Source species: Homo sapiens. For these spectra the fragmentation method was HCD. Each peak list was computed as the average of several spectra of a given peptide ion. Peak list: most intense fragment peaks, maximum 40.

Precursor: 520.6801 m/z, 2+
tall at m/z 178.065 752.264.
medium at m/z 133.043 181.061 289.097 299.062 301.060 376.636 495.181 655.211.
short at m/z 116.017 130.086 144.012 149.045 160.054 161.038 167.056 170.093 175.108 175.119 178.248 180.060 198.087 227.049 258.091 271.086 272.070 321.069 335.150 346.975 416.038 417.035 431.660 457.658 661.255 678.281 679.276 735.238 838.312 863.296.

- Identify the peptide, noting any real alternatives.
  1. C[Carbamidomethyl]QPC[Carbamidomethyl]C[Carbamidomethyl]C[Carbamidomethyl]R, high

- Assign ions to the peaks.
  - y5, 752.264
- a1, 133.043
- b2, 289.097
- y5^2, 376.636
- y4, 655.211
- y3, 495.181
- b2-17, 272.070
- y1, 175.119
- y6-17, 863.296
- y5-17, 735.238
- y2, 335.150
- b2-18, 271.086
- int PC[Carbamidomethyl], 258.091
- int C[Carbamidomethyl]C[Carbamidomethyl], 321.069